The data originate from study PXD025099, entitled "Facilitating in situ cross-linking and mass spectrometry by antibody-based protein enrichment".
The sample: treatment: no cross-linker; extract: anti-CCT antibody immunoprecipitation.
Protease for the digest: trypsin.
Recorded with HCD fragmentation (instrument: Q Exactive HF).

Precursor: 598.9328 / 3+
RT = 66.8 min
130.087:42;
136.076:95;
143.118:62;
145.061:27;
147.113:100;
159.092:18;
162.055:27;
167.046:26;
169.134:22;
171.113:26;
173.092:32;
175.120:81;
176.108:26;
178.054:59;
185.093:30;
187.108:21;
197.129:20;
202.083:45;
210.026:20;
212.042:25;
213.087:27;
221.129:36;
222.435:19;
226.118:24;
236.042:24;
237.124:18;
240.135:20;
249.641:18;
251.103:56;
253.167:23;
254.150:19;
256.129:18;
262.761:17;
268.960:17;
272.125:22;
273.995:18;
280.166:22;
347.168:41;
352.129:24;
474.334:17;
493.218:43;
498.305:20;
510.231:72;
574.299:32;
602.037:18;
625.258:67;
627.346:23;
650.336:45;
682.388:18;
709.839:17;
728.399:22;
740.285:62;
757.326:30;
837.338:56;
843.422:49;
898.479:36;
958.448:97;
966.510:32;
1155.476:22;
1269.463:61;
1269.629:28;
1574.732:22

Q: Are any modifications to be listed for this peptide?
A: No modifications to list.

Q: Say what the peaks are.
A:
| m/z | ion |
|---|---|
| 136.076 | Imm-Y |
| 175.120 | y1 |
| 253.167 | b2-NH3 |
| 347.168 | y3 |
| 498.305 | b4 |
| 510.231 | y4 |
| 625.258 | y5 |
| 627.346 | b5 |
| 728.399 | b6 |
| 740.285 | y6 |
| 837.338 | y7 |
| 843.422 | b7 |
| 958.448 | b8 |

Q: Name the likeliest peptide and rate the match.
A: IRLDETDDPDDYGDR
Certainty: 0.99

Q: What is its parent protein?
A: Calpain-1 catalytic subunit (CAPN1, P07384), residues 399 to 413.

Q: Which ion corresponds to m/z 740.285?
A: What appears at m/z 740.285 is y6, namely the last 6 residues (DDYGDR), charge 1+.

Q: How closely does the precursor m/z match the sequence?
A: The error is +3.4 ppm, given a calculated m/z of 598.9307.

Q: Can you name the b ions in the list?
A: b4, b5, b6, b7 and b8.